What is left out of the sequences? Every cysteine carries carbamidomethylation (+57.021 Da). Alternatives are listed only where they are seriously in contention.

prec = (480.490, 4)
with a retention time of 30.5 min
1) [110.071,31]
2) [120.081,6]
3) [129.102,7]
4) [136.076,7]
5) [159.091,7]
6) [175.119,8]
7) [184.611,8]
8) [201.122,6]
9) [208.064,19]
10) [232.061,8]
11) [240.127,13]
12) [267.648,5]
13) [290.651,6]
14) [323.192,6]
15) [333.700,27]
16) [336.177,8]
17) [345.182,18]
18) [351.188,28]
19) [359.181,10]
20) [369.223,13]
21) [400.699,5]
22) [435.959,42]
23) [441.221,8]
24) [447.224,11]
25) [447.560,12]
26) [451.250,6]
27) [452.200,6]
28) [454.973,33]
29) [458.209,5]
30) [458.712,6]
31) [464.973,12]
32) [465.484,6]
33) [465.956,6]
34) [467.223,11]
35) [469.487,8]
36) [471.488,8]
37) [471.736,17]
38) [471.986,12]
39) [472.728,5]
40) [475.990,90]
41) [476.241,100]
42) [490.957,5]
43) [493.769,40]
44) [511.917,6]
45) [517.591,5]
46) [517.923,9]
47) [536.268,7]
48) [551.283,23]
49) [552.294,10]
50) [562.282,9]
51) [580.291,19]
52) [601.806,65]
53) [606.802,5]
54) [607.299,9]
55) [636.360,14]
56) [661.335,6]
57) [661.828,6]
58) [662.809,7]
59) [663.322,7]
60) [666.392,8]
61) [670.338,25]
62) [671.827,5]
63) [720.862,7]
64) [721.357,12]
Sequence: RGHQTHTDFWGARPPR (90%)
Calculated mass: 1917.9459 Da
Explained intensity: 63%
Protein match: E3 ubiquitin-protein ligase RNF115 (RNF115, Q9Y4L5)
Protein positions: 105-120
Order not fixed by the main ion series: R1-H3, F9-R13
Labelled peaks:
1) [110.071,31] imm. H
2) [120.081,6] imm. F
3) [129.102,7] ?
4) [136.076,7] ?
5) [159.091,7] imm. W
6) [175.119,8] y1+
7) [184.611,8] ?
8) [201.122,6] ?
9) [208.064,19] ?
10) [232.061,8] ?
11) [240.127,13] b4++
12) [267.648,5] ?
13) [290.651,6] b5++
14) [323.192,6] a3+
15) [333.700,27] ?
16) [336.177,8] ?
17) [345.182,18] ?
18) [351.188,28] b3+
19) [359.181,10] b6++
20) [369.223,13] y3+
21) [400.699,5] b7-H2O++
22) [435.959,42] ?
23) [441.221,8] ?
24) [447.224,11] y11+++
25) [447.560,12] y11+++ isotope
26) [451.250,6] ?
27) [452.200,6] ?
28) [454.973,33] ?
29) [458.209,5] b8-H2O++
30) [458.712,6] b8-NH3++
31) [464.973,12] ?
32) [465.484,6] ?
33) [465.956,6] ?
34) [467.223,11] b8++
35) [469.487,8] ?
36) [471.488,8] ?
37) [471.736,17] ?
38) [471.986,12] ?
39) [472.728,5] ?
40) [475.990,90] parent-H2O++++
41) [476.241,100] parent-NH3++++
42) [490.957,5] ?
43) [493.769,40] y8++
44) [511.917,6] ?
45) [517.591,5] b13+++
46) [517.923,9] b13+++ isotope
47) [536.268,7] ?
48) [551.283,23] y9++
49) [552.294,10] ?
50) [562.282,9] b5-H2O+
51) [580.291,19] b5+
52) [601.806,65] y10++
53) [606.802,5] ?
54) [607.299,9] ?
55) [636.360,14] y6-NH3+
56) [661.335,6] y11-H2O++
57) [661.828,6] y11-NH3++
58) [662.809,7] ?
59) [663.322,7] ?
60) [666.392,8] ?
61) [670.338,25] y11++
62) [671.827,5] ?
63) [720.862,7] y12++
64) [721.357,12] y12++ isotope

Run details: The sample comes from Homo sapiens. Fragmentation = HCD.